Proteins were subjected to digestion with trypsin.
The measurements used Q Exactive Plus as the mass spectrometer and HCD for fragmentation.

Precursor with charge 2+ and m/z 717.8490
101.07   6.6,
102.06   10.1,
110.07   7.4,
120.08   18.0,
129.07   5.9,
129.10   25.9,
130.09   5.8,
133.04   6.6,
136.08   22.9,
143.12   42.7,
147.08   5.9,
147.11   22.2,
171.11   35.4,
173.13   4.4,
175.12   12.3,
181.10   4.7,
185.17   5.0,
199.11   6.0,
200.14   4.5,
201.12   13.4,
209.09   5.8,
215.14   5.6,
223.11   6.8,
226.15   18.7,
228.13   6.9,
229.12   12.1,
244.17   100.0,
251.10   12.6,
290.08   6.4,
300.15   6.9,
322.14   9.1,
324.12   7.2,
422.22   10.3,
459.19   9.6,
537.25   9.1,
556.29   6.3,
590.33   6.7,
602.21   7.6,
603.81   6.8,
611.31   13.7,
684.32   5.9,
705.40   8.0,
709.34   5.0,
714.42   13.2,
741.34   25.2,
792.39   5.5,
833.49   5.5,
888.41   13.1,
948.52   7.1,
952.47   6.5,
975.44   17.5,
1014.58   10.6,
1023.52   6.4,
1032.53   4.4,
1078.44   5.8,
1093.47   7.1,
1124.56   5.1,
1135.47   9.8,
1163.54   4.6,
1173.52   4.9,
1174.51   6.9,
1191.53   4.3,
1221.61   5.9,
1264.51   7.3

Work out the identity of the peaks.
ion	m/z
Q immonium	101.07
F immonium	120.08
y1-H2O	129.10
y1-NH3	130.09
Y immonium	136.08
y1	147.11
a2	181.10
b2	209.09
y2-H2O	226.15
y2	244.17
b3	324.12
y9²⁺	556.29
b5	602.21
y6	705.40
precursor-NH3²⁺	709.34
y7	833.49
y8	948.52
b9	1078.44
a10	1163.54
b10-H2O	1173.52
b10-NH3	1174.51
b10	1191.53

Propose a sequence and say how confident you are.
[-17.0265]-QPDYDKFNSLPK
Certainty: 0.99
Next best: none